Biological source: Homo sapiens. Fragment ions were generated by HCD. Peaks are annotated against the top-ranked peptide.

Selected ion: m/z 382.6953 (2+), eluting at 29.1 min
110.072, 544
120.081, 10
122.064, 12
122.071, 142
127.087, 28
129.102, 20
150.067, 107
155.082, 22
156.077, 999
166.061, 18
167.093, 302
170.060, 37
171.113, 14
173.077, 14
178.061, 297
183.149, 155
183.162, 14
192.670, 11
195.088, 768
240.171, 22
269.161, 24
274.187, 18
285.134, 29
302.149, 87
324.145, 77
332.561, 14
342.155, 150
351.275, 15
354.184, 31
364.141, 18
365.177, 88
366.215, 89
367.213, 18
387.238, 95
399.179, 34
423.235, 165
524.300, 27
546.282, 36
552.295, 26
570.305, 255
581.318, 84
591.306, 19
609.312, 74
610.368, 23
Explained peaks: 110.072 [imm. H] | 120.081 [imm. F] | 127.087 [int GP-CO] | 155.082 [int GP] | 156.077 [y1+] | 167.093 [a2+] | 195.088 [b2+] | 269.161 [y2+] | 285.134 [int HF] | 302.149 [int FGP] | 324.145 [b3-H2O+] | 342.155 [b3+] | 354.184 [y6++] | 366.215 [y3+] | 399.179 [b4+] | 423.235 [y4+] | 570.305 [y5+] | 581.318 [a6+] | 591.306 [b6-H2O+] | 609.312 [b6+]
Peptide: GHFGPIH
Match probability: 0.99
Mods: none | Cleavages seen: 6 of 6 | Taxon: Homo sapiens | Observed mass: 763.376 Da